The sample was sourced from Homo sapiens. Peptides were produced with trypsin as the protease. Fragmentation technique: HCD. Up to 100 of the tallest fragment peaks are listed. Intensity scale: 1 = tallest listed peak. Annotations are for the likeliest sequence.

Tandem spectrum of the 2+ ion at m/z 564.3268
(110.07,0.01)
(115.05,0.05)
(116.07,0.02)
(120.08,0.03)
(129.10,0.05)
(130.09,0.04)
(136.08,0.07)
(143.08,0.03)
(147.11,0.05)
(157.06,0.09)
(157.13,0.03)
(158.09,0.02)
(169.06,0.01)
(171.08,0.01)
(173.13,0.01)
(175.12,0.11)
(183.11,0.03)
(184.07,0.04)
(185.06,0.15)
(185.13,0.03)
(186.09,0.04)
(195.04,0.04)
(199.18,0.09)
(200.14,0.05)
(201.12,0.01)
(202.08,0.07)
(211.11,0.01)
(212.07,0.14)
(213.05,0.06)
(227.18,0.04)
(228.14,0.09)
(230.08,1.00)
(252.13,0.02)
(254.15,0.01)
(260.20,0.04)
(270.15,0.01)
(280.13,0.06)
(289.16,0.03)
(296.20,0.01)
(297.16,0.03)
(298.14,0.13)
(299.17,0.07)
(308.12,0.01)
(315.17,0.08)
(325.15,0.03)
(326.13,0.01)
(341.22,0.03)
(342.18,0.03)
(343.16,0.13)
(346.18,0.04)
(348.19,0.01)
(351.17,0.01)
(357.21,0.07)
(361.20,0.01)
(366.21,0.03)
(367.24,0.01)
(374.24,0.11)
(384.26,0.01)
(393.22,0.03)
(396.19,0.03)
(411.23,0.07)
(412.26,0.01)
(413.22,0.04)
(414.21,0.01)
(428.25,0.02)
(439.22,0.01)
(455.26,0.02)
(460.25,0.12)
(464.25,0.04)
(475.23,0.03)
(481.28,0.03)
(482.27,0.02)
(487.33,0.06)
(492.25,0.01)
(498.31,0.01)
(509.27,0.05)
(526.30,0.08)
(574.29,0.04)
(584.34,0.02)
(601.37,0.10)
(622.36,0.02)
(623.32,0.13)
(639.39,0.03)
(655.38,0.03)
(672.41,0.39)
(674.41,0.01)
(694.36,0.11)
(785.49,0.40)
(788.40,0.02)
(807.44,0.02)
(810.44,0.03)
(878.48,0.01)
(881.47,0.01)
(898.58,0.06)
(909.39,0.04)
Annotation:
  147.11 y1 +K
  260.20 y2 +L
  374.24 y3 +N
  487.33 y4 +L
  601.37 y5 +N
  672.41 y6 +A
  785.49 y7 +L
  898.58 y8 +I
  230.08 b2 +DN
  343.16 b3 +I
  129.10 y1-H2O
  130.09 y1-NH3
  357.21 y3-NH3
  584.34 y5-NH3
  655.38 y6-NH3
  212.07 b2-H2O
  213.05 b2-NH3
  325.15 b3-H2O
  326.13 b3-NH3
  439.22 b4-NH3
  509.27 b5-H2O
  623.32 b6-H2O
  202.08 a2
  315.17 a3
  157.13 int(LA-CO)
  158.09 int(AN-CO)
  185.13 int(LA)
  186.09 int(AN)
  199.18 int(IL-CO)
  200.14 int(NI-CO)
  227.18 int(IL)
  228.14 int(NI)
  299.17 int(LAN)
  341.22 int(NIL)
  342.18 int(NLN)
  413.22 int(ANLN)
  455.26 int(NLNL)
Suggested sequence: DNILANLNLK
How sure: 0.99
Lower-ranked matches: none
Calculated mass: 1126.6346 Da
Intensity explained: 65%
From protein: Leucine-rich repeat-containing protein 36 (LRRC36, Q1X8D7)
Residues: 479-488